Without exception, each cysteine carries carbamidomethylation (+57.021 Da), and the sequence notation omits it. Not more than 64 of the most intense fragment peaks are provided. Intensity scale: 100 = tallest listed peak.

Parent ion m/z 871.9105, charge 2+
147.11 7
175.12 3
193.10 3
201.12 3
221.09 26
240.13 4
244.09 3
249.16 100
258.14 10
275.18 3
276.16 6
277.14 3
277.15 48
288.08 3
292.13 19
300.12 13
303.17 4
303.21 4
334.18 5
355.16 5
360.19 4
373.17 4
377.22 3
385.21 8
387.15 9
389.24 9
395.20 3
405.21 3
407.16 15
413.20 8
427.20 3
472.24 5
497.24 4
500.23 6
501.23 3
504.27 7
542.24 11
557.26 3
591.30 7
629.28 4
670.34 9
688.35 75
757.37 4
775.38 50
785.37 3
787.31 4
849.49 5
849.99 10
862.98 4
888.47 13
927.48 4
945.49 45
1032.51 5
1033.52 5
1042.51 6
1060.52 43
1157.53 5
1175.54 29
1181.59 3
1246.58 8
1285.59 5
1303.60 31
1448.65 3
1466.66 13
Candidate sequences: {"YLYGADN[Deamidated]GLSPSDIEK": "99%"}
Formula: C77H115N17O29
Matched intensity: 88%
Cleavages seen: 14 of 15
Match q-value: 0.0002
Source protein: Hypothetical lipoprotein (Fjoh_1393, A5FK44)
Residues: 274-289
Residues the ladder does not order: Y1-L2
Fragment matches:
m/z 147.11: y_1+
m/z 276.16: y_2+
m/z 389.24: y_3+
m/z 504.27: y_4+
m/z 591.30: y_5+
m/z 688.35: y_6+
m/z 775.38: y_7+
m/z 888.47: y_8+
m/z 945.49: y_9+
m/z 1060.52: y_10+
m/z 1175.54: y_11+
m/z 1246.58: y_12+
m/z 1303.60: y_13+
m/z 1466.66: y_14+
m/z 277.15: b_2+
m/z 497.24: b_4+
m/z 258.14: y_2-H2O+
m/z 670.34: y_6-H2O+
m/z 757.37: y_7-H2O+
m/z 927.48: y_9-H2O+
m/z 1042.51: y_10-H2O+
m/z 1157.53: y_11-H2O+
m/z 1285.59: y_13-H2O+
m/z 1448.65: y_14-H2O+
m/z 249.16: a_2+
m/z 193.10: YG-CO internal
m/z 201.12: LS internal
m/z 221.09: YG internal
m/z 244.09: GAD internal
m/z 288.08: DN[Deamidated]G internal
m/z 292.13: YGA internal
m/z 300.12: PSD internal
m/z 334.18: LYG internal
m/z 373.17: N[Deamidated]GLS internal
m/z 385.21: LSPS internal
m/z 387.15: SPSD internal
m/z 405.21: LYGA internal
m/z 407.16: YGAD internal
m/z 413.20: PSDI internal
m/z 542.24: PSDIE internal

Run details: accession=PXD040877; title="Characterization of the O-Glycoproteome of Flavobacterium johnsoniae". In terms of species, the sample is from Flavobacterium johnsoniae UW101. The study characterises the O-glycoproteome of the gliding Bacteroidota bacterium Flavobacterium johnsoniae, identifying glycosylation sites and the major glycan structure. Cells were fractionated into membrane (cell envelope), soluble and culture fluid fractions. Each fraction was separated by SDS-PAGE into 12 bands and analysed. Experimental condition: strain: UW101; extract: SDS-PAGE gel bands, trypsin digest. The digesting enzyme was trypsin. Data acquired on Orbitrap Fusion Lumos.